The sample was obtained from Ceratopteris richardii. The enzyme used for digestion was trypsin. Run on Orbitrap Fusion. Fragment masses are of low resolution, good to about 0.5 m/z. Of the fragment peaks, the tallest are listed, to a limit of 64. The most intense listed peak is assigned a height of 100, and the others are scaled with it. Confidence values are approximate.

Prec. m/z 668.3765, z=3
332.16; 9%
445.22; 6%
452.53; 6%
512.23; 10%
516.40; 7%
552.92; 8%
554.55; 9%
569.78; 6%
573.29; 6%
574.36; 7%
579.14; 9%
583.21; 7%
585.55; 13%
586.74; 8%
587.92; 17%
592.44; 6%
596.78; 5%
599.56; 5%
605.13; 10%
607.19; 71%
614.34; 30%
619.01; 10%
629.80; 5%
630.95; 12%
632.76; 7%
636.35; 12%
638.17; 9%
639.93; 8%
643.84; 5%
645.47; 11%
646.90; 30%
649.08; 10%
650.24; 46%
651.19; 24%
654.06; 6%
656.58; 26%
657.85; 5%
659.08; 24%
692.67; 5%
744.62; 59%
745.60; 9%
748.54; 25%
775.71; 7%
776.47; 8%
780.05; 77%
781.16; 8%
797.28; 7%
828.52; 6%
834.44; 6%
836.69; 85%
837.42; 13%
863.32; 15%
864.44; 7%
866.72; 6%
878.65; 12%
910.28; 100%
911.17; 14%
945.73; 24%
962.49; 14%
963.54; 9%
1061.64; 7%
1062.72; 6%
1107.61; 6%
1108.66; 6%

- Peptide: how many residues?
  It has 18 residues.

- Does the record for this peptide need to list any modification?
  Yes. What should be reported: oxidation on M3.

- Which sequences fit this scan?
  LAM[Oxidation]LAFLGFLIQHNLTGK
Match probability: 99%

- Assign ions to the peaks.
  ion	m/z
y7	797.28
y9^2+	512.23
y11^2+	614.34
y13^2+	744.62
y14^2+	780.05
y15^2+	836.69
y16^3+	607.19
y17^2+	945.73
y17^3+	630.95
b3	332.16
b4	445.22
b5	516.40
b7	776.47
b6-H2O	645.47
b9-H2O	962.49
b12-H2O^2+	659.08
y16^2+ or y8	910.28
b9-H2O M+1	963.54

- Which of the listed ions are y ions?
  y7, y9, y11, y13, y14, y15, y16 and y17.

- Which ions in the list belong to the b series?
  b3, b4, b5 and b7.